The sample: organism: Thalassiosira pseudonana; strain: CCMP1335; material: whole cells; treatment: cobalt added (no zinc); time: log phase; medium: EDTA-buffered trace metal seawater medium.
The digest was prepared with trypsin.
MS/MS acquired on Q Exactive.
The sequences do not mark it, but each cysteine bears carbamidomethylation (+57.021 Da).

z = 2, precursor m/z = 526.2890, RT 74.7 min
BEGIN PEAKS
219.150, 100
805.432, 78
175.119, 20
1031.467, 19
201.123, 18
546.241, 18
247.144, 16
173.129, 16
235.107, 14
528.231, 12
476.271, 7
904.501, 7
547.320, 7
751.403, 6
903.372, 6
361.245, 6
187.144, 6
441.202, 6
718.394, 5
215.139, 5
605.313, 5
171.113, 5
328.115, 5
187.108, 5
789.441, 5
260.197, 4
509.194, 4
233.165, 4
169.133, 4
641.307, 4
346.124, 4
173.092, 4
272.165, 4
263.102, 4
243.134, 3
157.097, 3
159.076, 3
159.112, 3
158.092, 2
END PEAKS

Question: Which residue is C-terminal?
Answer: That is lysine (K).

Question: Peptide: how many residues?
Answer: 9 residues long.

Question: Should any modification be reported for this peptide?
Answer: The answer is no.

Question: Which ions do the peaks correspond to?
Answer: 260.197: y2, 361.245: y3, 476.271: y4, 605.313: y5, 718.394: y6, 805.432: y7, 904.501: y8, 247.144: b2, 219.150: a2, 159.112: internal VS-CO, 173.129: internal SL-CO, 187.108: internal VS, 187.144: internal TI-CO, 201.123: internal SL, 215.139: internal TI, 243.134: internal LE, 328.115: internal EDT-H2O, 346.124: internal EDT

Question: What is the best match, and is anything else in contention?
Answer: FVSLEDTIK
Confidence in the match: 99%

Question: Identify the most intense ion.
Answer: The peak at m/z 219.150 belongs to a2, i.e. the first 2 residues (FV), charge 1+, minus CO.